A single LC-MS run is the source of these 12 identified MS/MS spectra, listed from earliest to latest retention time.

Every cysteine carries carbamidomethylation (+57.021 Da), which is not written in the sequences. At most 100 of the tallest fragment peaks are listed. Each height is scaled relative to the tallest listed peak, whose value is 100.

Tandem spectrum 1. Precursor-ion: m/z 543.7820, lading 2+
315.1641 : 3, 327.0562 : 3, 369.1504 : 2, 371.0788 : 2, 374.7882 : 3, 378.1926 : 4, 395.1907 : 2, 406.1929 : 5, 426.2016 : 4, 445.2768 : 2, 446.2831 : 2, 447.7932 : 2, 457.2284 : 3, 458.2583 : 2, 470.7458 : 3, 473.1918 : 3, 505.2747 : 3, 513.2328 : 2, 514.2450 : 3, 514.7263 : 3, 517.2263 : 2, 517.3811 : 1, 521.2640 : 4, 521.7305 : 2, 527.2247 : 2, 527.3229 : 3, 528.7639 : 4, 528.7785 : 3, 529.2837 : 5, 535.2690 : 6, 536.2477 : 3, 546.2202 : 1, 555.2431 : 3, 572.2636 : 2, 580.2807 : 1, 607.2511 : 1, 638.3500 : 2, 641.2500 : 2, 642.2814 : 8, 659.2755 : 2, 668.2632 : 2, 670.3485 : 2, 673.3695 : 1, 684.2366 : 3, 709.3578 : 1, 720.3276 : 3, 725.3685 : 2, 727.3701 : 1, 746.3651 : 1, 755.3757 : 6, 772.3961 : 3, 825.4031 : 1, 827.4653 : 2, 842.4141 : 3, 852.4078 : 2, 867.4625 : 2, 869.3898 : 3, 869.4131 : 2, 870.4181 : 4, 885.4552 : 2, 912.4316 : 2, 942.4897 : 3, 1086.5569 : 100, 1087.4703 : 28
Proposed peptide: SPRGDELNAK - probable, 90%
Formula: C44H75N15O17
Precursor error: +2.7 ppm
Intensity explained: 48%
Cleavages seen: 5 of 9
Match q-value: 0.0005
Species: Brucella abortus
Neutral mass: 1085.549 Da
Identified fragments: y4 445.2768, y7 746.3651, b5 513.2328, b6 642.2814, b7 755.3757, b7++ 378.1926, b8 869.4131, y3-NH3 315.1641, y8-NH3 885.4552, b8-H2O++ 426.2016, a7 727.3701, parent-NH3++ 535.2690, parent 1086.5569

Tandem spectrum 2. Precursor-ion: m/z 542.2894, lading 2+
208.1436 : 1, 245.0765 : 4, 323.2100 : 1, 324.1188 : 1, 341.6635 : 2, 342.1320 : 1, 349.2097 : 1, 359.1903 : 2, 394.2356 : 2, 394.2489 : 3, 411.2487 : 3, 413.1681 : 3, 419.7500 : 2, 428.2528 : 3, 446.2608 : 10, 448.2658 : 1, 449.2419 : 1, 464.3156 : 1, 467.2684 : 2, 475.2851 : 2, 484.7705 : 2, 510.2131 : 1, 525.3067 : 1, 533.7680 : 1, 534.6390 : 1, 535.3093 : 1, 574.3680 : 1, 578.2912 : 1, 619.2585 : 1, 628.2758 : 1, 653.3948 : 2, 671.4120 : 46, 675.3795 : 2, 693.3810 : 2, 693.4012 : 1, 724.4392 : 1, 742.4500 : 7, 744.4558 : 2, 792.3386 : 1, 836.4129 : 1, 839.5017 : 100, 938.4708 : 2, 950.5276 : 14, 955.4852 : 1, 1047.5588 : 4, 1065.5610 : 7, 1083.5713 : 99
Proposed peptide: DEPAPKPTTK - secure, 99%
Formula: C47H78N12O17
Precursor error: +3.2 ppm
Intensity explained: 87%
Cleavages seen: 8 of 9
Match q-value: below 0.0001
Species: Brucella abortus
Neutral mass: 1082.564 Da
Identified fragments: y3 349.2097, y4 446.2608, y6 671.4120, y7 742.4500, y8 839.5017, y9++ 484.7705, b2 245.0765, b3 342.1320, b4 413.1681, b5 510.2131, b8 836.4129, y4-H2O 428.2528, y6-H2O 653.3948, y7-H2O 724.4392, y8-H2O++ 411.2487, y9-H2O 950.5276, b3-H2O 324.1188, parent-NH3++ 533.7680, parent 1083.5713, PKP internal 323.2100, PAPK internal 394.2489, PKPTT internal 525.3067

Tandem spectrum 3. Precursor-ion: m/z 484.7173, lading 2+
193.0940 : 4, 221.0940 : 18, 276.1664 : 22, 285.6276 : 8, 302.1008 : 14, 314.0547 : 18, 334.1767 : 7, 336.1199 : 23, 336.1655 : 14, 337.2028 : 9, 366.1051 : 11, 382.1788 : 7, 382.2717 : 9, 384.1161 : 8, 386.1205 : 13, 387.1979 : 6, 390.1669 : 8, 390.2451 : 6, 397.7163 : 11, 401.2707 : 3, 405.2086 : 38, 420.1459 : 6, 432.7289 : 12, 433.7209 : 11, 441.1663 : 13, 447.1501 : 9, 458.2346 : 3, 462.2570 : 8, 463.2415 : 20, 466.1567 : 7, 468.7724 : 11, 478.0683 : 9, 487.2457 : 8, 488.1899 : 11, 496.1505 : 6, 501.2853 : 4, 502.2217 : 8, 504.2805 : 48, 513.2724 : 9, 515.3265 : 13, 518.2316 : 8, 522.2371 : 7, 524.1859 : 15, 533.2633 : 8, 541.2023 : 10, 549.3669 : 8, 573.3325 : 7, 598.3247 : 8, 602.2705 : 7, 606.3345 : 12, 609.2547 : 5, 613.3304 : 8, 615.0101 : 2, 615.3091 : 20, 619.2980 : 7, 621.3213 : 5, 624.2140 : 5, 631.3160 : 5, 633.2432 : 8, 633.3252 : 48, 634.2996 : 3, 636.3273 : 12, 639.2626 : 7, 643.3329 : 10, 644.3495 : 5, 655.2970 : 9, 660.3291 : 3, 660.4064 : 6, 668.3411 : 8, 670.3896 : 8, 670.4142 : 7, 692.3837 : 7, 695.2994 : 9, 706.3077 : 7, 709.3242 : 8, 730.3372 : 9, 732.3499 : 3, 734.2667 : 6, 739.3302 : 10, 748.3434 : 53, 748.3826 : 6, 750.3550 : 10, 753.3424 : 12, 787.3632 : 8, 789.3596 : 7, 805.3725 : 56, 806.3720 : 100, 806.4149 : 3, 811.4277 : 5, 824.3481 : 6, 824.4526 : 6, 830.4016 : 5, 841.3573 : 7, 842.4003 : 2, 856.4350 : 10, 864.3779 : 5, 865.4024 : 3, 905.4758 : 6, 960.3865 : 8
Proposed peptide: YGDEVETR - secure, 99%
Formula: C40H61N11O17
Precursor error: -4.8 ppm
Intensity explained: 34%
Cleavages seen: 6 of 7
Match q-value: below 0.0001
Species: Brucella abortus
Neutral mass: 967.420 Da
Identified fragments: y2 276.1664, y3 405.2086, y4 504.2805, y5 633.3252, y6 748.3434, y7 805.3725, b2 221.0940, b3 336.1199, y3-H2O 387.1979, y4-NH3 487.2457, y5-H2O 615.3091, y6-H2O 730.3372, y7-H2O 787.3632, b4-H2O 447.1501, a2 193.0940, GDE internal 302.1008

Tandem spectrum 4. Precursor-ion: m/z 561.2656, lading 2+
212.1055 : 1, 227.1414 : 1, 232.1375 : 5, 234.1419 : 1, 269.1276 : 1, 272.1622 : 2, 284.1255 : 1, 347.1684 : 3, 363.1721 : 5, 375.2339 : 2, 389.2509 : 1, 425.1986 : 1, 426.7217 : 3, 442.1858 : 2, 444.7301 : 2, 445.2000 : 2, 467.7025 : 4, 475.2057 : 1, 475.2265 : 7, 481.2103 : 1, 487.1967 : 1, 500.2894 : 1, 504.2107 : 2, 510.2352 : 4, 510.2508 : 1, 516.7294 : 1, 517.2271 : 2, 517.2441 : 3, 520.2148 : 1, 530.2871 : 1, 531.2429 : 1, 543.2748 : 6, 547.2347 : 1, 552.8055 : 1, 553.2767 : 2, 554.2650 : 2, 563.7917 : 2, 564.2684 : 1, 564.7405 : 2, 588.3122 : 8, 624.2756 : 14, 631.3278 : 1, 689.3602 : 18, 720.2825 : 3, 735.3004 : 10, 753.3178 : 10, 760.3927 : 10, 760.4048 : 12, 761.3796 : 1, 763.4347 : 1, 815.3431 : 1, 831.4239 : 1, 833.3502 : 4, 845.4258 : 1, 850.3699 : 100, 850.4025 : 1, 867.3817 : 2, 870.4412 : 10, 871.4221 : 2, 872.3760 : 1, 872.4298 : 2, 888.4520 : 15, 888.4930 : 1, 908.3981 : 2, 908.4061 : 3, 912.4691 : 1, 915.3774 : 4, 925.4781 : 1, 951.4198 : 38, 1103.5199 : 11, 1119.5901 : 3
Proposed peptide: AVTPENYDGR - secure, 99%
Formula: C47H72N14O18
Precursor error: +1.6 ppm
Intensity explained: 51%
Cleavages seen: 6 of 9
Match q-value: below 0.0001
Species: Brucella abortus
Neutral mass: 1120.517 Da
Identified fragments: y3 347.1684, y4 510.2352, y5 624.2756, y6 753.3178, y7 850.3699, y8 951.4198, b3 272.1622, y6-H2O 735.3004, y7-NH3 833.3502, y8-NH3++ 467.7025, b8-H2O 872.3760, PENY internal 504.2107
Probably mixed in: YAQATINADR (2+), giving y4 475.2265, y5 588.3122, y6 689.3602, y7 760.3927, y8 888.4520

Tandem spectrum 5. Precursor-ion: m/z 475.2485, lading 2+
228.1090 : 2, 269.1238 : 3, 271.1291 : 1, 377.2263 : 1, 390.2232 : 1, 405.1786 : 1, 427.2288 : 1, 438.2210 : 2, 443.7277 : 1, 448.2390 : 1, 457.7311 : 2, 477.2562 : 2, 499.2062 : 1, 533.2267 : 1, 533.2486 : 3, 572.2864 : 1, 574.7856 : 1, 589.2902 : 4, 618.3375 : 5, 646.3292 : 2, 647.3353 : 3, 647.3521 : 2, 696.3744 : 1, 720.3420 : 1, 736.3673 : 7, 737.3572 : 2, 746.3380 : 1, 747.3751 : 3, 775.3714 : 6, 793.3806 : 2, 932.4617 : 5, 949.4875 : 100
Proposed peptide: GRFDGIER - probable, 90%
Formula: C40H64N14O13
Precursor error: +5.0 ppm
Intensity explained: 77%
Cleavages seen: 5 of 7
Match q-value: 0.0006
Species: Brucella abortus
Neutral mass: 948.482 Da
Identified fragments: y5 589.2902, y6 736.3673, b5 533.2486, b6 646.3292, b7 775.3714, y7-NH3++ 438.2210, a6 618.3375, a7 747.3751, parent 949.4875

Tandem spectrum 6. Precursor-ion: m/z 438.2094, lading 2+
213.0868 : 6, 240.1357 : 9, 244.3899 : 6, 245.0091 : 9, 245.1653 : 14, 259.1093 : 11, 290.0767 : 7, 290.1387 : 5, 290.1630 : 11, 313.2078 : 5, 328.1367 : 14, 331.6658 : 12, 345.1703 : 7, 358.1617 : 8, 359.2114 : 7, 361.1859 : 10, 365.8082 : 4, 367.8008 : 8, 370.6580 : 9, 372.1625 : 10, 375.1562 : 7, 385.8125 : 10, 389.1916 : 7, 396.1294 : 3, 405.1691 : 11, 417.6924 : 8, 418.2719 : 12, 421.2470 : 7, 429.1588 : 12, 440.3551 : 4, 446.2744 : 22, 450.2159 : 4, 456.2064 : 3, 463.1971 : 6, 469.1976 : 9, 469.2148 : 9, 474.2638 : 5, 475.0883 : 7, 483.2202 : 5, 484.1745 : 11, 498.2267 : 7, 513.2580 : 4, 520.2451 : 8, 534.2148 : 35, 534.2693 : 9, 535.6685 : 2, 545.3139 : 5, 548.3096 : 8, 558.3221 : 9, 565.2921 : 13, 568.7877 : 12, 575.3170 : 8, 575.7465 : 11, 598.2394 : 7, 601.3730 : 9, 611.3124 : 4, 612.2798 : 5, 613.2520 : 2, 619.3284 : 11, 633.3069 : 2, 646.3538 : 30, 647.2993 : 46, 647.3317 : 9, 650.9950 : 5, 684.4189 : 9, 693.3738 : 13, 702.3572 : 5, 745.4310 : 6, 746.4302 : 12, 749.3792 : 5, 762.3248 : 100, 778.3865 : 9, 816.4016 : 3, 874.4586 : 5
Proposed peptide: IDIEDDR - probable, 95%
Formula: C35H58N10O16
Precursor error: +1.2 ppm
Intensity explained: 26%
Cleavages seen: 4 of 6
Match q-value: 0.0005
Species: Brucella abortus
Neutral mass: 874.404 Da
Identified fragments: y3 405.1691, y4 534.2148, y5 647.2993, y6 762.3248, DIE internal 358.1617

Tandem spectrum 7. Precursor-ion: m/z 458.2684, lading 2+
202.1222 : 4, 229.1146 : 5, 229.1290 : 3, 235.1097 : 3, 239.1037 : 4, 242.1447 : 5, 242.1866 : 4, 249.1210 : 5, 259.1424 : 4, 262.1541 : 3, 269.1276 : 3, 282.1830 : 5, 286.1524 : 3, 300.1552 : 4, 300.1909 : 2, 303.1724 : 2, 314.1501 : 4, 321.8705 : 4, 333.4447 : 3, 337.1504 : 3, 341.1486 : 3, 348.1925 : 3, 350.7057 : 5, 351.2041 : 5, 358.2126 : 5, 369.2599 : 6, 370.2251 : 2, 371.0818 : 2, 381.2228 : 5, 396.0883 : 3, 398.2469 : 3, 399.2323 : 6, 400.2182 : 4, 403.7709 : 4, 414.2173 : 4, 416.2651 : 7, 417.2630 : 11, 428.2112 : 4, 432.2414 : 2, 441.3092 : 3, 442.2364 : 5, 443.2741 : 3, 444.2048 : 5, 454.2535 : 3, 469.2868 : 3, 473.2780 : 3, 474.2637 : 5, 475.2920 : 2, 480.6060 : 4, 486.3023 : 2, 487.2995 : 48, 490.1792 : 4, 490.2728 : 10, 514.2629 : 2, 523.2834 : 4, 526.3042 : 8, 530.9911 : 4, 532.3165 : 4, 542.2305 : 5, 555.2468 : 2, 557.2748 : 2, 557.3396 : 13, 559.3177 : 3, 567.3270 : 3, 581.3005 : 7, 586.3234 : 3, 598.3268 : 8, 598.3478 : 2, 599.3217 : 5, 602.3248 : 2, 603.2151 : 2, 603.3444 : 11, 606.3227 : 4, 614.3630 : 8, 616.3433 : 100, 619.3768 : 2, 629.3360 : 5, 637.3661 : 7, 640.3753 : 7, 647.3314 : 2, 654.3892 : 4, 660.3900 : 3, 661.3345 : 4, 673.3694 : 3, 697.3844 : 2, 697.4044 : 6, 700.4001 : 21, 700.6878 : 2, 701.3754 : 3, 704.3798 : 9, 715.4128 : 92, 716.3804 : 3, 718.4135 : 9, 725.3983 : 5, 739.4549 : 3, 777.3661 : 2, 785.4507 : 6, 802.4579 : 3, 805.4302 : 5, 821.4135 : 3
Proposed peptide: SLVEALQR - secure, 99%
Formula: C39H70N12O13
Precursor error: +4.1 ppm
Intensity explained: 44%
Cleavages seen: 5 of 7
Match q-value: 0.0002
Species: Brucella abortus
Neutral mass: 914.522 Da
Identified fragments: y2 303.1724, y3 416.2651, y4 487.2995, y5 616.3433, y6 715.4128, y6++ 358.2126, b3 300.1909, y2-NH3 286.1524, y3-NH3 399.2323, y4-H2O 469.2868, y5-H2O 598.3268, y5-NH3 599.3217, y5-NH3++ 300.1552, y6-H2O 697.4044, b3-H2O 282.1830

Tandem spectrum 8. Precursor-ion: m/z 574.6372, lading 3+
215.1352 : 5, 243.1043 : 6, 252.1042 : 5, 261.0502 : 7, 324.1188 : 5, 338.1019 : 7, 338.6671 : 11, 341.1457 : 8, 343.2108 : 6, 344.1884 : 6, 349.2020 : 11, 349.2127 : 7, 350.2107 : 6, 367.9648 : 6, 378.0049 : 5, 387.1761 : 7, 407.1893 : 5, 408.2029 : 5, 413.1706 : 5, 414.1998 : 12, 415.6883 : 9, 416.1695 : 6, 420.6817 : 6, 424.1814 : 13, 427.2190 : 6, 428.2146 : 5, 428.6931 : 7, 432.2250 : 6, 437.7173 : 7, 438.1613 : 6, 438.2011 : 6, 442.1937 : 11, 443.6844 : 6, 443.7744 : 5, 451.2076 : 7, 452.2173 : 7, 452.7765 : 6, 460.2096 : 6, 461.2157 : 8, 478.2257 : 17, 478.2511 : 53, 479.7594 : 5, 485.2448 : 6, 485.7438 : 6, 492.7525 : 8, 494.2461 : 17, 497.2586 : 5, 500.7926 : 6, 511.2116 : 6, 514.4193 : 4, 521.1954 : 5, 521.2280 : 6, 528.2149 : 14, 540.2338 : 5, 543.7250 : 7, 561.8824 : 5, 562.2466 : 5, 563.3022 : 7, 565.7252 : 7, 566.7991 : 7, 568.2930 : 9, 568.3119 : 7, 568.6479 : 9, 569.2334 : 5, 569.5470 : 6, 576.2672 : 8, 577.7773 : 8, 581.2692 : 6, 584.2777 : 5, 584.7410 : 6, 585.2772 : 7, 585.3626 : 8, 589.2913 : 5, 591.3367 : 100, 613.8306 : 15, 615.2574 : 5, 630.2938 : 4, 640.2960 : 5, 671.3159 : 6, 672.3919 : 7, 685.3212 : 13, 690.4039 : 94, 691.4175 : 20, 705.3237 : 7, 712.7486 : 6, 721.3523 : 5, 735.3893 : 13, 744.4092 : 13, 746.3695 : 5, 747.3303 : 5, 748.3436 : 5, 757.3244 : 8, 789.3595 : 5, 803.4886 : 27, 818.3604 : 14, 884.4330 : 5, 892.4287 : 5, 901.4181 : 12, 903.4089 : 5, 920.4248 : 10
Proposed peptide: AYKDPENTLVLETTK - secure, 99%
Formula: C76H124N18O27
Precursor error: +0.8 ppm
Intensity explained: 44%
Cleavages seen: 8 of 14
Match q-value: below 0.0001
Species: Brucella abortus
Neutral mass: 1720.890 Da
Identified fragments: y3 349.2127, y4 478.2511, y5 591.3367, y6 690.4039, y7 803.4886, y8++ 452.7765, y13++ 744.4092, b4 478.2257, b7 818.3604, b8++ 460.2096, y4-NH3 461.2157, y6-H2O 672.3919, y8-H2O++ 443.7744, y9-H2O++ 500.7926, y13-H2O++ 735.3893, b8-H2O 901.4181, b8-H2O++ 451.2076, b11-H2O++ 613.8306, PEN internal 341.1457, PENT internal 442.1937

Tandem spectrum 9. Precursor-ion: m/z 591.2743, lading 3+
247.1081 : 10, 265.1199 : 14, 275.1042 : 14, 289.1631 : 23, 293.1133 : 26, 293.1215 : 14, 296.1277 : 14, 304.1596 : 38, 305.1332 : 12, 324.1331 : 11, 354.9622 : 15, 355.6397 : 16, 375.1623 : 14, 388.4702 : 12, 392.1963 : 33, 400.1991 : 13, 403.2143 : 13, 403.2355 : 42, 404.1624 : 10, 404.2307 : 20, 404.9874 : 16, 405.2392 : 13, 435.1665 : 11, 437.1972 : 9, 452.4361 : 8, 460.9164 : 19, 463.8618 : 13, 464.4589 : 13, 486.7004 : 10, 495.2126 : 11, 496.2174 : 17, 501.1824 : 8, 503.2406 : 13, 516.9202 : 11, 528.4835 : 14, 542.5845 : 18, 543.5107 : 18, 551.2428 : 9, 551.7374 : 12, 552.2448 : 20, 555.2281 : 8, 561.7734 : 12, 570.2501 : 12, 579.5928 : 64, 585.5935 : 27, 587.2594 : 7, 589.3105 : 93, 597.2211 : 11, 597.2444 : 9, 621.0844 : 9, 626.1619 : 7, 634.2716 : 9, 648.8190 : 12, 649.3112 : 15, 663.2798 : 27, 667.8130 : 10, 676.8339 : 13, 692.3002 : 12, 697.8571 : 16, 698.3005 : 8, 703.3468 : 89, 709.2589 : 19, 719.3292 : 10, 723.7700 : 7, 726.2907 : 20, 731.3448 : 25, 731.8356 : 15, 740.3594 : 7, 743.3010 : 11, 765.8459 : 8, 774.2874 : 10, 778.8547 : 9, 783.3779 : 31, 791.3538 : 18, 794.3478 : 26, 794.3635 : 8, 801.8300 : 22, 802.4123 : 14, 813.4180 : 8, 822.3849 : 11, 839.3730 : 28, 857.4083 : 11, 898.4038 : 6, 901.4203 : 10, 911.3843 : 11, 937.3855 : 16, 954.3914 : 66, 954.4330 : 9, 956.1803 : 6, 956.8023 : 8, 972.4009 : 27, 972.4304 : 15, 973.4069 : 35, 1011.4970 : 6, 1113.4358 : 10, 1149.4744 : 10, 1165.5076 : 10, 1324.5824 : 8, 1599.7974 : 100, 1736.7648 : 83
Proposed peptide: EYQGHELDPNWVER - probable, 90%
Formula: C78H110N22O26
Precursor error: +2.8 ppm
Intensity explained: 36%
Cleavages seen: 6 of 13
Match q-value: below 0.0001
Species: Brucella abortus
Neutral mass: 1770.801 Da
Identified fragments: y2 304.1596, y3 403.2355, y4 589.3105, y5 703.3468, y12++ 740.3594, b2 293.1133, b8 972.4009, b8++ 486.7004, y6-NH3 783.3779, y6-NH3++ 392.1963, y7-NH3 898.4038, y8-NH3 1011.4970, y11-NH3++ 667.8130, y12-H2O++ 731.3448, y12-NH3++ 731.8356, b2-H2O 275.1042, b5-H2O 597.2444, b6-H2O 726.2907, b7-H2O 839.3730, b8-H2O 954.3914, b10-H2O 1165.5076, a2 265.1199, parent-NH3+++ 585.5935, NWV internal 400.1991

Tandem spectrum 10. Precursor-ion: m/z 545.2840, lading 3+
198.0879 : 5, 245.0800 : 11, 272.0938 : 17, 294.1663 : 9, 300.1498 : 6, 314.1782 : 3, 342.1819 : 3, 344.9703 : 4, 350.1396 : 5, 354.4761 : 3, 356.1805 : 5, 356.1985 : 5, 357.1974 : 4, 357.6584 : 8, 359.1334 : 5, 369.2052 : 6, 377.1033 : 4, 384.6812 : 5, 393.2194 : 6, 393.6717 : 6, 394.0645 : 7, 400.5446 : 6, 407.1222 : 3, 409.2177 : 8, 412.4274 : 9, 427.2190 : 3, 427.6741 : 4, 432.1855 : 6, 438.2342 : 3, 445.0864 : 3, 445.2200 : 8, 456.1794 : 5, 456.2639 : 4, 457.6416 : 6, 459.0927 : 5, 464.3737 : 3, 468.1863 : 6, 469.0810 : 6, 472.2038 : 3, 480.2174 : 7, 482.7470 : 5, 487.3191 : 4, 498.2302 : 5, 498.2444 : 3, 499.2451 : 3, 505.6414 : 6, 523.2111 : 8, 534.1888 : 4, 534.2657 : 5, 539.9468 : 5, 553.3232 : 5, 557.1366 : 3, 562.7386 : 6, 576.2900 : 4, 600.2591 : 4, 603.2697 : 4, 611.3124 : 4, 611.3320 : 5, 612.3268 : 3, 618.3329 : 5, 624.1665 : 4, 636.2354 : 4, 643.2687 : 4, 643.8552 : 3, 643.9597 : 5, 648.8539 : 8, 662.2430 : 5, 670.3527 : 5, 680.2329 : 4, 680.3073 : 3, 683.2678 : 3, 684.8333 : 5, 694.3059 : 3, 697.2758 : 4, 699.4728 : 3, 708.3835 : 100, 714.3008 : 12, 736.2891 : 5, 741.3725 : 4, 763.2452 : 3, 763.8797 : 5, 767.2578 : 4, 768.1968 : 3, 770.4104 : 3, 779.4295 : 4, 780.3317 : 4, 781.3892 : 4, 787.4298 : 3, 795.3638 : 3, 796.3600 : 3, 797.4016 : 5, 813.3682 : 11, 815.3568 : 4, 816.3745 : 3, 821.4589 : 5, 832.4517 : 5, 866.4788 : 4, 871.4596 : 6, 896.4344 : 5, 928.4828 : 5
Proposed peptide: DENLQNVIPLEGHR - secure, 99%
Formula: C69H112N22O24
Precursor error: +5.0 ppm
Intensity explained: 31%
Cleavages seen: 9 of 13
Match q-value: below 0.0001
Species: Brucella abortus
Neutral mass: 1632.830 Da
Identified fragments: y3 369.2052, y4 498.2444, y5 611.3320, y6 708.3835, y7 821.4589, b2 245.0800, b4 472.2038, b5 600.2591, b6 714.3008, b7 813.3682, y2-H2O 294.1663, b6-NH3 697.2758, b7-H2O 795.3638, b7-NH3 796.3600, PLEGH internal 534.2657

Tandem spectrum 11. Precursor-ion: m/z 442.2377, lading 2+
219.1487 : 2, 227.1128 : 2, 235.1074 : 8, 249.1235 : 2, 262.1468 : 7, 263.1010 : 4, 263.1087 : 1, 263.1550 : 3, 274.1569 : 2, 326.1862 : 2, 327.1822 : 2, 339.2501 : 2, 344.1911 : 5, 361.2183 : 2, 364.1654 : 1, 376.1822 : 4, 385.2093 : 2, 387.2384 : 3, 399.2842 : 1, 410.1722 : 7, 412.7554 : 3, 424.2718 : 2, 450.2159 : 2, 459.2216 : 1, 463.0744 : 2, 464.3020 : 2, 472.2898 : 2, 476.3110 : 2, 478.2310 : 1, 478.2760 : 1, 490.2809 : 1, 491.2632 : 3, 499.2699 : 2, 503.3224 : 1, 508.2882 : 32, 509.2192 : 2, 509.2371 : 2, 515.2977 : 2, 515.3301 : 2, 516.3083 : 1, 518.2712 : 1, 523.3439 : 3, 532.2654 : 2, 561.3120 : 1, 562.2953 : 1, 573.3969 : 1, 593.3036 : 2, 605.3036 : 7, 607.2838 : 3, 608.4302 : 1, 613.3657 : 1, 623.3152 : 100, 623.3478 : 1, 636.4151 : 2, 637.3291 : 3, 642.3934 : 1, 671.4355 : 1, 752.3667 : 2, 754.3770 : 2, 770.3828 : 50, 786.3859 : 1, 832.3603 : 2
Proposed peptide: LFDFVSR - secure, 99%
Formula: C42H62N10O11
Precursor error: +1.0 ppm
Intensity explained: 74%
Cleavages seen: 5 of 6
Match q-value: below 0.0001
Species: Brucella abortus
Neutral mass: 882.461 Da
Identified fragments: y2 262.1468, y3 361.2183, y4 508.2882, y5 623.3152, y6 770.3828, b3 376.1822, y3-NH3 344.1911, y4-H2O 490.2809, y4-NH3 491.2632, y5-H2O 605.3036, y6-H2O 752.3667, FD-CO internal 235.1074, FD internal 263.1010, FDF internal 410.1722, FDFV internal 509.2371

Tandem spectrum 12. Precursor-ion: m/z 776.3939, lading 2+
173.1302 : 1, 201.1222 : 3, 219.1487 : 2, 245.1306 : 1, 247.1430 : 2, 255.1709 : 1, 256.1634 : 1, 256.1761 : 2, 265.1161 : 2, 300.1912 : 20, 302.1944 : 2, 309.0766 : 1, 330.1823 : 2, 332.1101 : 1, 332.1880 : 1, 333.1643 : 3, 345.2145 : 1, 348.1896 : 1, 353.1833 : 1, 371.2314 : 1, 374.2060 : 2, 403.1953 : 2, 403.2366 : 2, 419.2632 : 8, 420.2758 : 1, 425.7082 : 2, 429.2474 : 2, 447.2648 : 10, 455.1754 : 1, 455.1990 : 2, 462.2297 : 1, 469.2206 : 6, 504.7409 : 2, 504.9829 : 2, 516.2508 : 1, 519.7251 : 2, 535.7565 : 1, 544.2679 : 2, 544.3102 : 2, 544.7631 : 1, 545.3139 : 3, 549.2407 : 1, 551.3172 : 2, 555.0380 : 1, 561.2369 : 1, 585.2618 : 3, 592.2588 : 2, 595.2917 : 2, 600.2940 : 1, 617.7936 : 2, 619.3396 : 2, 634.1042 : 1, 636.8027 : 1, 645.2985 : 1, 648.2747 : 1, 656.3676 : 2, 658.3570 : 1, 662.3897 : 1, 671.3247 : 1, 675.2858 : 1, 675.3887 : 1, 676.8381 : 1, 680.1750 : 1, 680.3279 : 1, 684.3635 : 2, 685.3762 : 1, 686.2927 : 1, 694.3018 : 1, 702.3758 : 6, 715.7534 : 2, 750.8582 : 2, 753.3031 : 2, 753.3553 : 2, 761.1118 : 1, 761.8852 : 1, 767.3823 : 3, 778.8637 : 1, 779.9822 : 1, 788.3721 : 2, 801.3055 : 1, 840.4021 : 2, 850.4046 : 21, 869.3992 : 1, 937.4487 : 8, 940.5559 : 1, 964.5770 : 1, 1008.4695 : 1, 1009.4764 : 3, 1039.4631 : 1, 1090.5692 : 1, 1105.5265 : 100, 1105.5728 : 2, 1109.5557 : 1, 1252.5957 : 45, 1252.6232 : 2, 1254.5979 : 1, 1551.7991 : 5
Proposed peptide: TVVFPASPGSFASER - secure, 99%
Formula: C70H106N18O22
Precursor error: +0.2 ppm
Intensity explained: 71%
Cleavages seen: 8 of 14
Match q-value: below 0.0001
Species: Brucella abortus
Neutral mass: 1550.773 Da
Identified fragments: y4 462.2297, y7 753.3553, y8 850.4046, y8++ 425.7082, y9 937.4487, y9++ 469.2206, y10 1008.4695, y10++ 504.7409, y11 1105.5265, y12 1252.5957, b2 201.1222, b3 300.1912, b4 447.2648, b5 544.3102, b7 702.3758, b11 1090.5692, y11-H2O++ 544.2679, y11-NH3++ 544.7631, y12-H2O++ 617.7936, b4-H2O 429.2474, b7-H2O 684.3635, a2 173.1302, a4 419.2632, parent-H2O++ 767.3823, VF-CO internal 219.1487, FP internal 245.1306, VF internal 247.1430, PASP internal 353.1833, FPAS internal 403.1953

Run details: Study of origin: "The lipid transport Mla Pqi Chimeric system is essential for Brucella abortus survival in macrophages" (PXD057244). The material is from Brucella abortus. The study characterises Mpc, a lipid transport complex with homology to the Mla and Pqi systems, in Brucella abortus, looking at its roles in envelope stress tolerance, macrophage survival and outer membrane vesicle lipid composition. This proteomics dataset is a Strep-tag pull-down of MpcA from a strain carrying chromosomal MpcA-StrepTag, used to identify its interaction partners. Recorded for this sample: material: cell lysate; extract: Strep-tag affinity pull-down of MpcA (MagStrep XT beads). The peptides result from digestion with trypsin. These spectra were measured on timsTOF Pro.